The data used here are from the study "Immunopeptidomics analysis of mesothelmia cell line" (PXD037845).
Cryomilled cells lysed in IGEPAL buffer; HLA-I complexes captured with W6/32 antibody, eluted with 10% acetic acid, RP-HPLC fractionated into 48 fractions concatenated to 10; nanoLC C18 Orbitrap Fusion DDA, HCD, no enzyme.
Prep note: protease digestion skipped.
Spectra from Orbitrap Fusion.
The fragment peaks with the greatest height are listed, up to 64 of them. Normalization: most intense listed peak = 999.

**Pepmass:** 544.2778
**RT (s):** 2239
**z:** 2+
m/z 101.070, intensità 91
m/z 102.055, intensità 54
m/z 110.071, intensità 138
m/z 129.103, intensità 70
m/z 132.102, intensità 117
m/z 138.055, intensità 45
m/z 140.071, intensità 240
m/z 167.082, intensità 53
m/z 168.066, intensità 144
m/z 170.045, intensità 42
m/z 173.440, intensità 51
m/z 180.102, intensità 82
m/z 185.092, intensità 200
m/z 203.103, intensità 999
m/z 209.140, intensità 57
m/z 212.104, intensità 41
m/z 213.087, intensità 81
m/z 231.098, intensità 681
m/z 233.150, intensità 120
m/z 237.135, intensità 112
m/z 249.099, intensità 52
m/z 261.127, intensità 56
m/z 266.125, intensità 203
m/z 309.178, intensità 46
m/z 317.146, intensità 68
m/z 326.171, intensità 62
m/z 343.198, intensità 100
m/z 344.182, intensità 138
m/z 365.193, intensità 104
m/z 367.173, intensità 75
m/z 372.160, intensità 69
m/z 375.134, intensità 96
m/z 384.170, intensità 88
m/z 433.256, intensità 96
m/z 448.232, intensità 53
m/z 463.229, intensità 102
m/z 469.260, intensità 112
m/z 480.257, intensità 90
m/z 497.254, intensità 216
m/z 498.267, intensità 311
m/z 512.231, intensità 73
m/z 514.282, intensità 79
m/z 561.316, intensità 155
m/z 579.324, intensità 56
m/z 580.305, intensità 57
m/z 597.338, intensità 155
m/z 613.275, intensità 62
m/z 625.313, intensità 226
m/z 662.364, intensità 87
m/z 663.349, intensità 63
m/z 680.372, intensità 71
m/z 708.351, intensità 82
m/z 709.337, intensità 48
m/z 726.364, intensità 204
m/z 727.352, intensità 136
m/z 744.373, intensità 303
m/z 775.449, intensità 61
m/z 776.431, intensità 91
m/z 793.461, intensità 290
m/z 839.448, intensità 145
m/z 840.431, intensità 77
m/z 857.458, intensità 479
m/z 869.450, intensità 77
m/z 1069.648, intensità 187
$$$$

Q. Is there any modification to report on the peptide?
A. Yes: oxidation on M4.

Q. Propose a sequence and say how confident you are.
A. {"TELM[Oxidation]VHQTI": "confident"}

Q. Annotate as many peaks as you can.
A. 132.102 = y1 | 233.150 = y2 | 498.267 = y4 | 597.338 = y5 | 744.373 = y6 | 857.458 = y7 | 231.098 = b2 | 344.182 = b3 | 727.352 = b6 | 343.198 = y3-H2O | 480.257 = y4-H2O | 579.324 = y5-H2O | 580.305 = y5-NH3 | 680.372 = y6-CH4SO | 726.364 = y6-H2O | 793.461 = y7-CH4SO | 839.448 = y7-H2O | 840.431 = y7-NH3 | 213.087 = b2-H2O | 326.171 = b3-H2O | 663.349 = b6-CH4SO | 709.337 = b6-H2O | 203.103 = a2 | 209.140 = int VH-CO | 237.135 = int VH | 261.127 = int LM[Oxidation] | 266.125 = int HQ | 365.193 = int VHQ | 367.173 = int HQT | 384.170 = int M[Oxidation]VH | 497.254 = int LM[Oxidation]VH | 512.231 = int M[Oxidation]VHQ | 101.070 = imm Q | 102.055 = imm E | 110.071 = imm H

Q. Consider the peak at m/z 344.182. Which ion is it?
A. The identity of the m/z 344.182 peak is b3: the first 3 residues (TEL), charge 1+.

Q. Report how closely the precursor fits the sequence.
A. We calculate m/z 544.2762, so the error is +2.8 ppm.

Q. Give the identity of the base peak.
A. That's a2 at m/z 203.103, in other words the first 2 residues (TE), charge 1+, minus CO.

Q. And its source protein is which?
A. Zinc finger protein 607 (ZNF607, Q96SK3), residues 127 to 135.